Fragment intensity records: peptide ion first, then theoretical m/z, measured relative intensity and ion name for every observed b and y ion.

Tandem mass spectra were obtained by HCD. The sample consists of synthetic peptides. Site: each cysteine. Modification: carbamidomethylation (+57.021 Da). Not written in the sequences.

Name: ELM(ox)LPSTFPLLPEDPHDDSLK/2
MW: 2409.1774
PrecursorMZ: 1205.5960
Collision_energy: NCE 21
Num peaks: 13
390.169 17 b3
503.253 17 b4
811.394 58 y7
917.458 8 b16²⁺
935.454 42 b8
954.473 25 y17²⁺
1145.591 8 b10
1152.517 100 y10
1258.675 50 b11
1265.601 8 y11
1475.738 42 y13
1599.797 17 b14
1907.938 17 y17

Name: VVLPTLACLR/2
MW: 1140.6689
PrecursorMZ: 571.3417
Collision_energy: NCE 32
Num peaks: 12
175.119 3 y1
199.144 67 b2
312.228 5 b3
415.731 58 y7²⁺
448.234 4 y3
472.273 9 y8²⁺
519.271 15 y4
632.355 18 y5
733.403 22 y6
830.455 100 y7
943.539 18 y8
1042.608 1 y9

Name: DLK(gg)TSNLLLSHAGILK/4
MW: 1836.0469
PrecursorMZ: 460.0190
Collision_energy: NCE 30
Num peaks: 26
147.113 38 y1
229.118 30 b2
236.132 4 b3²⁺
260.197 20 y2
317.871 3 y9³⁺
319.703 36 y6²⁺
355.566 2 y10³⁺
363.219 57 y7²⁺
373.281 3 y3
419.761 100 y8²⁺
430.302 19 y4
471.256 25 b3
476.303 77 y9²⁺
501.340 36 y5
532.845 22 y10²⁺
536.986 12 y14³⁺
589.866 12 y11²⁺
633.382 14 y12²⁺
638.398 32 y6
659.336 13 b5
683.906 10 y13²⁺
725.430 96 y7
773.379 16 b6
838.515 60 y8
886.463 8 b7
951.599 19 y9

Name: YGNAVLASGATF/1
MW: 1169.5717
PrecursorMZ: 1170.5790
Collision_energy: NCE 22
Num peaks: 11
406.172 5 b4
505.241 14 b5
553.262 20 y6
618.325 39 b6
666.346 49 y7
689.362 45 b7
765.414 10 y8
776.394 35 b8
833.415 25 b9
904.452 100 b10
1005.500 89 b11

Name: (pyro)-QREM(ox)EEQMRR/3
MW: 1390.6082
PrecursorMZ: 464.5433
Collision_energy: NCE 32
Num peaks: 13
175.119 71 y1
268.140 30 b2
295.663 76 y4²⁺
337.134 9 b5²⁺
360.185 100 y5²⁺
397.183 41 b3
424.706 59 y6²⁺
498.223 15 y7²⁺
544.218 18 b4
562.745 31 y8²⁺
609.255 61 b9²⁺
673.261 35 b5
802.304 12 b6